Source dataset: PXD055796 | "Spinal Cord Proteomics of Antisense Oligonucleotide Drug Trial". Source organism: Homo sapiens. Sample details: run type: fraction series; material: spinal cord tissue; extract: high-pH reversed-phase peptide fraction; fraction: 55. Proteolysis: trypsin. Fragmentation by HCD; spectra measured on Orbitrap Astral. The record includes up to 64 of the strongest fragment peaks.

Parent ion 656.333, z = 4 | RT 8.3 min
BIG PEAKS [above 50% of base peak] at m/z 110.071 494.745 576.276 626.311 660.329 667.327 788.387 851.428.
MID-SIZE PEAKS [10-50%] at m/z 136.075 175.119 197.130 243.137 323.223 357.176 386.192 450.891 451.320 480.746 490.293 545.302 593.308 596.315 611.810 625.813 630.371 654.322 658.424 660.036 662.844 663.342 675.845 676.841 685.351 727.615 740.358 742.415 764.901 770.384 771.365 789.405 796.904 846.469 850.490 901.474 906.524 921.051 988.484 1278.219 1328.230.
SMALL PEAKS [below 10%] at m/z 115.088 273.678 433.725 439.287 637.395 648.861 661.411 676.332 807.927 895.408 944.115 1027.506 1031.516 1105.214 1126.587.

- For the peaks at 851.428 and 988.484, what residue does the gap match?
  The residue matching the gap of 137.056 is histidine (H), residue mass 137.059.

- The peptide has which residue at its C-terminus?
  R, that is, arginine.

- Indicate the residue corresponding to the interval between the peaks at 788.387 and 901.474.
  The residue matching the gap of 113.087 is leucine or isoleucine (L/I), residue mass 113.084.

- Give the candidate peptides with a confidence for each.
  (tmtpro)-GAGMTEHYVTQLELQDLQER, high

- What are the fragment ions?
  110.07 Imm-H | 136.08 Imm-Y | 175.12 y1 | 357.18 int(LQD) | 490.29 b3 | 494.75 b7^2 | 545.30 y4 | 576.28 b8^2 | 625.81 b9^2 | 660.33 y5 | 667.33 b10-18^2 | 676.33 b10^2 | 740.36 b11^2 | 770.38 y6-18 | 771.37 y6-17 | 788.39 y6 | 796.90 b12^2 | 851.43 b6 | 901.47 y7 | 988.48 b7

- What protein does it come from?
  Nesprin-1 (SYNE1, Q8NF91), residues 3453 to 3472.

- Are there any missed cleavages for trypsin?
  No missed cleavages.

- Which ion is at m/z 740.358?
  At m/z 740.358: b11^2, corresponding to the first 11 residues (GAGMTEHYVTQ), charge 2+.